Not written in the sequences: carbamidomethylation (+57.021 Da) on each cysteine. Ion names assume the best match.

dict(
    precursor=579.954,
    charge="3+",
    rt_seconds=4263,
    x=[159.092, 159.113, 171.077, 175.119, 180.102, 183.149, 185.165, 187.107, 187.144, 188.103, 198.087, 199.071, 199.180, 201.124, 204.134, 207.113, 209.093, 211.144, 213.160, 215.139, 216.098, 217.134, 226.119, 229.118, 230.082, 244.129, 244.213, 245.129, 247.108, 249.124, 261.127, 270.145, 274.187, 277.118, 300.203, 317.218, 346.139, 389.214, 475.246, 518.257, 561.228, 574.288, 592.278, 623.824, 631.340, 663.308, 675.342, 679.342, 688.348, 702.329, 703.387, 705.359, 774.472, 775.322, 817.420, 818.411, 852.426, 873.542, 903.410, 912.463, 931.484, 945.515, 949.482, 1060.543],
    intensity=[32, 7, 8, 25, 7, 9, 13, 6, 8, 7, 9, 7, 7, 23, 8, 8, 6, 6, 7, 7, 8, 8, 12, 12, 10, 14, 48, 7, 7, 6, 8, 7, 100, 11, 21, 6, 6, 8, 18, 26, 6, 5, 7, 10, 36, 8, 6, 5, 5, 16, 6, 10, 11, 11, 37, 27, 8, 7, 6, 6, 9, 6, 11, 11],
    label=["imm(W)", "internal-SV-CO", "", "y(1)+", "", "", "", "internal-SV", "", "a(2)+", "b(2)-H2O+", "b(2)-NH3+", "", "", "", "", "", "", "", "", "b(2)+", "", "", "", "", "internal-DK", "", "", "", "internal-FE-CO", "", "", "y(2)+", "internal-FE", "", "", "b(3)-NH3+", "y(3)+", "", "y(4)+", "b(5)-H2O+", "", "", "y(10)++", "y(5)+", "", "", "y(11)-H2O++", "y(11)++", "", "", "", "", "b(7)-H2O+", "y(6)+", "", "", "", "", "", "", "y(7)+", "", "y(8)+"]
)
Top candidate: QSFESVDKWIEDVR
Est. probability: 0.99
Elemental formula: C77H116N20O26; Calculated mass: 1736.8370 Da; Bond coverage: 11 of 13; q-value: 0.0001; Precursor neutral mass: 1736.840 Da; Stretches of unproven order: Q1-S2, S5-V6

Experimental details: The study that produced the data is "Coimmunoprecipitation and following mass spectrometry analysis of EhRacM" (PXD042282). The sample analysed here came from Entamoeba histolytica HM-1:IMSS. The sample: strain: HM-1:IMSS; material: trophozoites; genotype: empty vector (pEhEx-HA mock); treatment: DSP crosslinking; medium: BIS medium; extract: anti-HA co-immunoprecipitation eluate. Protein cleavage by trypsin. Tandem mass spectra were obtained on Orbitrap Fusion Lumos.